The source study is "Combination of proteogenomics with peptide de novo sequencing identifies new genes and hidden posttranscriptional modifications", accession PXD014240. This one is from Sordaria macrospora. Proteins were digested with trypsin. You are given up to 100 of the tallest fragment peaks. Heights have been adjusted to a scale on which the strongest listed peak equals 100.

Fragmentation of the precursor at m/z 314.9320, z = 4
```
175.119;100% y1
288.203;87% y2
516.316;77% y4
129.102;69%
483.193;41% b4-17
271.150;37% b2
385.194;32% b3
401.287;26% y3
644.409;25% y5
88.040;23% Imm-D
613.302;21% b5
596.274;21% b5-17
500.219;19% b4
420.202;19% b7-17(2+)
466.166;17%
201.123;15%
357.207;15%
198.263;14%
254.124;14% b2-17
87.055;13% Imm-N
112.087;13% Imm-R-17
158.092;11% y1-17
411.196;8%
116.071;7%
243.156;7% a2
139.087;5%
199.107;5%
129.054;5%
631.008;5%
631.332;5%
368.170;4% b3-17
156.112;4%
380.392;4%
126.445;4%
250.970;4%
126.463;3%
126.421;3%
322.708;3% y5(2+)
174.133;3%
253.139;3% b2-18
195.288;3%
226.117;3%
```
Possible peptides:
1. RNNDLKDLIR [0.99]
Elemental formula: C52H93N19O17 | Calculated monoisotopic mass: 1255.6997 Da | Error: -0.6 ppm | Explained intensity: 75% | Cleavages seen: 8 of 9 | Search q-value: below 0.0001 | Taxon: Sordaria macrospora | Residues whose order the peaks leave open: R1-N2